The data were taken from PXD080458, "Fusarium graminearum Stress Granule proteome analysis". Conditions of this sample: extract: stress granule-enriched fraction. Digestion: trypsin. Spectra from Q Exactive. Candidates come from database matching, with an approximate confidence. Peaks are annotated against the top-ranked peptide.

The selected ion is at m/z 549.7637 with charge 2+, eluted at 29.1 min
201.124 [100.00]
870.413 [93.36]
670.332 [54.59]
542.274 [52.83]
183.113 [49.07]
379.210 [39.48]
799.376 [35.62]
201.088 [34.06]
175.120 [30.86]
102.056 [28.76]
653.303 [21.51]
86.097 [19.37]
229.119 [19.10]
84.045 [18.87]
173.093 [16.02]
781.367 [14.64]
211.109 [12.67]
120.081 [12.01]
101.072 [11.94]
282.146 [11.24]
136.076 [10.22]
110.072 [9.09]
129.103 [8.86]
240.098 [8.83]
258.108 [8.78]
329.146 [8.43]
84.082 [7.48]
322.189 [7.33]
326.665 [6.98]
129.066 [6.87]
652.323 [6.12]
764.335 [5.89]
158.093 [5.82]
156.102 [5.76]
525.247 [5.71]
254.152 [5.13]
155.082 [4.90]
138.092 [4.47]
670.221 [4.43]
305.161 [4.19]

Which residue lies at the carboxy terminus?
Arginine, i.e. R.

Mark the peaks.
{"y1 +R": 175.120, "y2 +F": 322.189, "y3 +G": 379.210, "y4 +Y": 542.274, "y5 +Q": 670.332, "y6 +E": 799.376, "y7 +A": 870.413, "b2 +EV": 229.119, "y1-NH3": 158.093, "y2-NH3": 305.161, "y4-NH3": 525.247, "y5-NH3": 653.303, "y6-H2O": 781.367, "b2-H2O": 211.109, "b3-H2O": 282.146, "a1": 102.056, "a2": 201.124, "int(AE-CO)": 173.093, "int(AE)": 201.088, "int(EQ-H2O)": 240.098, "int(EQ)": 258.108, "int(AEQ)": 329.146, "imm. E-H2O": 84.045, "imm. Q": 101.072, "imm. F": 120.081, "imm. Y": 136.076}

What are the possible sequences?
EVAEQYGFR
Estimated confidence: 99%

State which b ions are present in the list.
b2.